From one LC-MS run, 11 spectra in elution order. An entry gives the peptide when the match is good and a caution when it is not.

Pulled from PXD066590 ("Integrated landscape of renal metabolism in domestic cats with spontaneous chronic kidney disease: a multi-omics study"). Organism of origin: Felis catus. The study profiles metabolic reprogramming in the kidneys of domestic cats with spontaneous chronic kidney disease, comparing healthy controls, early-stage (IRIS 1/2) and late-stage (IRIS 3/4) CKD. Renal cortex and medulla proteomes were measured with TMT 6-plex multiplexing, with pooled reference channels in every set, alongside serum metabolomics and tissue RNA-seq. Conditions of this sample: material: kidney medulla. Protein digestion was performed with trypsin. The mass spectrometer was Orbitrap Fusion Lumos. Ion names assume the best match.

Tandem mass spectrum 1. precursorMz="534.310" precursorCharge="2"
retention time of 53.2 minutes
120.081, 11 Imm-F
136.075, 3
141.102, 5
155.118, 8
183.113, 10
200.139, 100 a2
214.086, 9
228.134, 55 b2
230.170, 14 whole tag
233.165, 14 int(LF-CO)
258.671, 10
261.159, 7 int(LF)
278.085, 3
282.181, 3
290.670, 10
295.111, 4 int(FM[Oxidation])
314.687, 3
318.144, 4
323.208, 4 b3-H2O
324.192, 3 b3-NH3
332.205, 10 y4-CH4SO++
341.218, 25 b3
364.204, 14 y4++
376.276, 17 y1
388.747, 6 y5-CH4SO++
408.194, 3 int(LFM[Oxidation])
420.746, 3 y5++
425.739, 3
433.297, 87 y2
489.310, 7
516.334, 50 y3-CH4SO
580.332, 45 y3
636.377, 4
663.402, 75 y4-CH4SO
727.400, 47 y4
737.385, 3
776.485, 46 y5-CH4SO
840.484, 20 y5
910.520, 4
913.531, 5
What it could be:
* NILFM[Oxidation]GK[TMT6plex] (99%)

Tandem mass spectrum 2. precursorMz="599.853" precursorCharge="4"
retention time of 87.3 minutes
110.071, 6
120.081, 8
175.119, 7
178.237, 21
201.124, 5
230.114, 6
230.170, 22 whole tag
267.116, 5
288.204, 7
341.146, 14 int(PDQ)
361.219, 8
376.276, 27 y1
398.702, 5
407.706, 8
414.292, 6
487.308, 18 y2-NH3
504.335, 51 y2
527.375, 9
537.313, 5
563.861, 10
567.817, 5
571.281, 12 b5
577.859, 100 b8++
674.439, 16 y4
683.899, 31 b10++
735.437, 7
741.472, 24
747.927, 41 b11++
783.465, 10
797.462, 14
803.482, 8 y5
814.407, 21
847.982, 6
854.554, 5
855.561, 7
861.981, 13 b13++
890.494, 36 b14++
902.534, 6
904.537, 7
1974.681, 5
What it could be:
* RDAIDLIK[TMT6plex]PDQVEGIQK[TMT6plex] (99%)

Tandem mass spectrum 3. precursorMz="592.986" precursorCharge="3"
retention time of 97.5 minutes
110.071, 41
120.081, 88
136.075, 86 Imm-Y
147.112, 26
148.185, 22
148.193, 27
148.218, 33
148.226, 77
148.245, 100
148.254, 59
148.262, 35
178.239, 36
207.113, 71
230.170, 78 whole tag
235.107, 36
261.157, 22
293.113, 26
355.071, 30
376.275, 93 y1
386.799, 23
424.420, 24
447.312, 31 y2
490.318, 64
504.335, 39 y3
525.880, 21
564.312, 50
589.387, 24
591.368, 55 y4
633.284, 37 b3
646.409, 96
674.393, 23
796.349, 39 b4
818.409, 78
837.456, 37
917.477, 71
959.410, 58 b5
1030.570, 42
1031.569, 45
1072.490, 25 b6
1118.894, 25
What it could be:
* [TMT6plex]-C[Carbamidomethyl]NEYYLLSGAK[TMT6plex] selected as M+1 (99%)

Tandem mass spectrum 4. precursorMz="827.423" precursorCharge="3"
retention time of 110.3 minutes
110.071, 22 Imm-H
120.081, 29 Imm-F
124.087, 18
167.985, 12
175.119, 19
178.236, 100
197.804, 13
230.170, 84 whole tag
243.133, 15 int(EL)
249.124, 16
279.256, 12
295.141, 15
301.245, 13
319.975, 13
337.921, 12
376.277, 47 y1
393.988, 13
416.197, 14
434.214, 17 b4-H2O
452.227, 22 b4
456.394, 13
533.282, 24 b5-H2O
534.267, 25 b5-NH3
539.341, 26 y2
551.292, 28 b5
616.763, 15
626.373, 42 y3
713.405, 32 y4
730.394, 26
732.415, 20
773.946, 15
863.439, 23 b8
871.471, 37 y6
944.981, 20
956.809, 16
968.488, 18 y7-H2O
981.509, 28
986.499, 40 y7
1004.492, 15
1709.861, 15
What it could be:
* QHSVVPSQIFELEDGTSSYK[TMT6plex] (90%)

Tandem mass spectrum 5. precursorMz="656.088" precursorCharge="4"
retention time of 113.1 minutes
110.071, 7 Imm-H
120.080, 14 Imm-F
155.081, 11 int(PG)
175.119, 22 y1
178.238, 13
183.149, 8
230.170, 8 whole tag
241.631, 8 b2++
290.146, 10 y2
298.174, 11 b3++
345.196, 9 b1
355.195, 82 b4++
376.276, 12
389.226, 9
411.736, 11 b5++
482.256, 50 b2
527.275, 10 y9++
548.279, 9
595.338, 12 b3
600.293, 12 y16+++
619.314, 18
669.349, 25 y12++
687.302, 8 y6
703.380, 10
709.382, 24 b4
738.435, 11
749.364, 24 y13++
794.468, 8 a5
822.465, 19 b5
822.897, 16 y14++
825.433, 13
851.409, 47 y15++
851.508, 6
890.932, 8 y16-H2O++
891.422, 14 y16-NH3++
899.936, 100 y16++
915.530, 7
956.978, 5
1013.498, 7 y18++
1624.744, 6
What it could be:
* [TMT6plex]-DHINLPGFC[Carbamidomethyl]GLNPLRGPNEDR selected as M+1 (99%)

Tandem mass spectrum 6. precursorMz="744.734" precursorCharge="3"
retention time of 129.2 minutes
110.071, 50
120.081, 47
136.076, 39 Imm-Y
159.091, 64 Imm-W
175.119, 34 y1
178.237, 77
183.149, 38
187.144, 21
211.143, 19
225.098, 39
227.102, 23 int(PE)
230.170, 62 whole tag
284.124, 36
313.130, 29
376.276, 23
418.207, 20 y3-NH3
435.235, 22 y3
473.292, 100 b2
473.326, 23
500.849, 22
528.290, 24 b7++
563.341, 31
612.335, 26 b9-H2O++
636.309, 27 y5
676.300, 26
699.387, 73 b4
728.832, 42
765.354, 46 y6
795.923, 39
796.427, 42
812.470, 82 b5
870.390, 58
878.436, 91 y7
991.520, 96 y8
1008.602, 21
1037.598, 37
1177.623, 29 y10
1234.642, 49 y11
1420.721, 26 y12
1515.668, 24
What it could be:
* K[TMT6plex]DPELWGSVLLESNPYR (95%)

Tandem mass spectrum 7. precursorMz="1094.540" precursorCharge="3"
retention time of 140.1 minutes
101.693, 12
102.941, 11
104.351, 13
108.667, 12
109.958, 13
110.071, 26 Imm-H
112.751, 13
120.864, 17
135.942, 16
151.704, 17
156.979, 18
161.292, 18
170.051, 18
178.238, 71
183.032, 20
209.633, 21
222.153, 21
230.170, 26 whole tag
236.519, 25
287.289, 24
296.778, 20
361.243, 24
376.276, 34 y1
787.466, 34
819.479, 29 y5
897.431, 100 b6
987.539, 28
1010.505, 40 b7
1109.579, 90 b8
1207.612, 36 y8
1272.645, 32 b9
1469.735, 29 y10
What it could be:
* [TMT6plex]-FAGNYDLVYLHC[Carbamidomethyl]EVYLC[Carbamidomethyl]DTVNEK[TMT6plex] selected as M+1 (90%)

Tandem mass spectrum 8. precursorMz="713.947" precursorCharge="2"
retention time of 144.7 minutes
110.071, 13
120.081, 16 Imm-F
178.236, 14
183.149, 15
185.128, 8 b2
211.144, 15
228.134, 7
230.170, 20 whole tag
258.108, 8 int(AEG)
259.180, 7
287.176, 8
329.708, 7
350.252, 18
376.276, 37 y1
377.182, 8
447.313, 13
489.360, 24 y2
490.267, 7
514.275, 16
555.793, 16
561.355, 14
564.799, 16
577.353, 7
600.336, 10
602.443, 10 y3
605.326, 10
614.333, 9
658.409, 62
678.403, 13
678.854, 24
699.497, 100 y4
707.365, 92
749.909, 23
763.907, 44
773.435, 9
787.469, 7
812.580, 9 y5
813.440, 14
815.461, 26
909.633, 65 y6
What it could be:
* LAEGFPLPLLK[TMT6plex] (99%)

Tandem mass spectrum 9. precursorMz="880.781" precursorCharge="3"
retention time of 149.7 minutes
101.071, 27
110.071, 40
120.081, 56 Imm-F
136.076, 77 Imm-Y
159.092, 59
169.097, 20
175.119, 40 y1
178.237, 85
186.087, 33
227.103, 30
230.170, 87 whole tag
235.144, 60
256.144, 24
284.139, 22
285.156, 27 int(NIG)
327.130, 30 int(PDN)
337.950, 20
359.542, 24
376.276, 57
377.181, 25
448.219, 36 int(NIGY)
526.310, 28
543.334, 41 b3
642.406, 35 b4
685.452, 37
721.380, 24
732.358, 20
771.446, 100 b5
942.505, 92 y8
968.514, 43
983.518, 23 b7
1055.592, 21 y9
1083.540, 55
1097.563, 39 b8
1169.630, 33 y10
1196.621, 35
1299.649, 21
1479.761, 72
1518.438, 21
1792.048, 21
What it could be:
* [TMT6plex]-ALEVEPDNPEFNIGYAITVYR selected as M+1 (45%)
* [TMT6plex]-ALEVEPDNPEFN[Deamidated]IGYAITVYR (35%)
* [TMT6plex]-ALEVEPDN[Deamidated]PEFNIGYAITVYR (10%)
Either deamidation, or the instrument picked a heavier isotope.

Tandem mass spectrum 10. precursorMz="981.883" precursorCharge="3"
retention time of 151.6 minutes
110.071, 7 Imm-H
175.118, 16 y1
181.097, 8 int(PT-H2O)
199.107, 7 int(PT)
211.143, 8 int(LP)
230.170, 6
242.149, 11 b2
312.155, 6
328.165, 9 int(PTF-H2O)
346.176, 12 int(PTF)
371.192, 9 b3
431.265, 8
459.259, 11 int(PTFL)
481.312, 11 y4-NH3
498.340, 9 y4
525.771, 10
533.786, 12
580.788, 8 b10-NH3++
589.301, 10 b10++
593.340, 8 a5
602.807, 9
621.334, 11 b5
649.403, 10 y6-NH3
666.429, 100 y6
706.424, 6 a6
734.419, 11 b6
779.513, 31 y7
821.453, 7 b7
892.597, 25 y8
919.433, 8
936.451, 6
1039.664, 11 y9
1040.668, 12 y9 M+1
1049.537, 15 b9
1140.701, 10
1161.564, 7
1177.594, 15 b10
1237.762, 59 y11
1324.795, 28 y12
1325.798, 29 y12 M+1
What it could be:
* LQELHLSNNQLESLSPTFLLPAPLLR (99%)

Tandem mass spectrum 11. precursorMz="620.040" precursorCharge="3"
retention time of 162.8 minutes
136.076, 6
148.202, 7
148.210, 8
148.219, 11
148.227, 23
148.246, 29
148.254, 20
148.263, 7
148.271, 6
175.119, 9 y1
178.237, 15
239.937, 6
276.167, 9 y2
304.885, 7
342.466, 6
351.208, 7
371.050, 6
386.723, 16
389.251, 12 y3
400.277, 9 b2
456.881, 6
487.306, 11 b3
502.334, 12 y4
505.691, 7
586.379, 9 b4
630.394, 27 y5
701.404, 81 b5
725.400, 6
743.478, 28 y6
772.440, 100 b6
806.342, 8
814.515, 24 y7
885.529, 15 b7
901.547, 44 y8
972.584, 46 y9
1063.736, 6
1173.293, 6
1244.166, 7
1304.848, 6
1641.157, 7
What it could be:
* [TMT6plex]-AVSVDALASALQLLTR selected as M+1 (99%)